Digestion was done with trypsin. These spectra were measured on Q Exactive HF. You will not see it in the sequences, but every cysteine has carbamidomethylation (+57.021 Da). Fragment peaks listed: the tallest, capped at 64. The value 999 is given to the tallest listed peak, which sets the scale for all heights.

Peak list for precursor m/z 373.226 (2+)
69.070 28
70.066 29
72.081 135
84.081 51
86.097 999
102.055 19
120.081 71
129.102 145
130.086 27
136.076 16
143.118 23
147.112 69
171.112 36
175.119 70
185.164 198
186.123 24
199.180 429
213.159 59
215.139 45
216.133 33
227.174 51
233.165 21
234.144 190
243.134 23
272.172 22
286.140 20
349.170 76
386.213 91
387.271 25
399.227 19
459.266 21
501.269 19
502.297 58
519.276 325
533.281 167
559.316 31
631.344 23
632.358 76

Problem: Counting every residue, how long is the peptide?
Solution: The peptide is 7 residues long.

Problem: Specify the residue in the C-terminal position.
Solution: It is lysine (K).

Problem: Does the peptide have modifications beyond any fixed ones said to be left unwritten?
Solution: No, none.

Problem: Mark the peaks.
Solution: 84.081 is imm. K-NH3 | 86.097 is imm. L/I | 129.102 is y1-H2O | 130.086 is y1-NH3 | 143.118 is int IG-CO | 147.112 is y1 | 171.112 is int IG | 199.180 is a2 | 216.133 is y2-H2O | 227.174 is b2 | 234.144 is y2 | 286.140 is int GID | 349.170 is y3 | 501.269 is y5-H2O | 519.276 is y5 | 632.358 is y6

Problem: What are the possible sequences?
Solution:
1) IIGIDSK - 98%

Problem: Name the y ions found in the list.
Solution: y1, y2, y3, y5 and y6.

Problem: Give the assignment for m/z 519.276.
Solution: The peak at m/z 519.276 is the ion y5, which here means the last 5 residues (GIDSK), charge 1+.